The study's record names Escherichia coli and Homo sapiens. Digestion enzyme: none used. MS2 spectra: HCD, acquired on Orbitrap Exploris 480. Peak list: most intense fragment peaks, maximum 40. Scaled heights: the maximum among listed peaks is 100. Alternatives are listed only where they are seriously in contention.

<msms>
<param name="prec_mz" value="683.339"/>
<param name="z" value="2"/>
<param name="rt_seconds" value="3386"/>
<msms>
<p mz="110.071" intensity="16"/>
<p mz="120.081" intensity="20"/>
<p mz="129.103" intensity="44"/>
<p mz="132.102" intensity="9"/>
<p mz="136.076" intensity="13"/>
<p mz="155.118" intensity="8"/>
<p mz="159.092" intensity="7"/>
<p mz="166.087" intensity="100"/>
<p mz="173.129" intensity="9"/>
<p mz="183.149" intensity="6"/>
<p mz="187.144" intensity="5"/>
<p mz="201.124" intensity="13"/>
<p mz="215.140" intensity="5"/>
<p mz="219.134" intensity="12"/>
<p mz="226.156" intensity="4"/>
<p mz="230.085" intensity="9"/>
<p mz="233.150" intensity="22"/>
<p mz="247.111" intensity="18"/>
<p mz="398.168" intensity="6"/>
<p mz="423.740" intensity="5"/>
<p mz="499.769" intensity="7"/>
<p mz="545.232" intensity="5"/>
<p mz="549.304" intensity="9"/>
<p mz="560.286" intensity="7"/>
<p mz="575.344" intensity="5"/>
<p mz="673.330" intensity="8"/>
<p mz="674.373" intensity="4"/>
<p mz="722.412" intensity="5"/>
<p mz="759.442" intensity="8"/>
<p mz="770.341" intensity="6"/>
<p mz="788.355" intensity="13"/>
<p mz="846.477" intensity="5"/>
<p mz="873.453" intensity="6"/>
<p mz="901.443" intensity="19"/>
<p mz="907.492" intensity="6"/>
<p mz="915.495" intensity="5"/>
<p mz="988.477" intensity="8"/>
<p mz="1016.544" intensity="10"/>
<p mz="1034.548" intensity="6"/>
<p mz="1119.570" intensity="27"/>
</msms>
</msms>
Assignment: VM[Oxidation]PDGQFKDISL
Est. probability: 0.99
Formula: C60H96N14O20S; Share of listed intensity explained: 27%; Bonds covered: 6 of 11; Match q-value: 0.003; From protein: Peroxiredoxin-1 (PRDX1, Q06830); Residues: 20-31; Taxon: Homo sapiens
Explained peaks:
  132.102 y1
  219.134 y2
  575.344 y5
  722.412 y6
  907.492 y8
  1119.570 y10
  560.286 y10(2+)
  247.111 b2
  201.124 y2-H2O
  398.168 int(PDGQ)
  673.330 int(PDGQFK)
  120.081 immonium F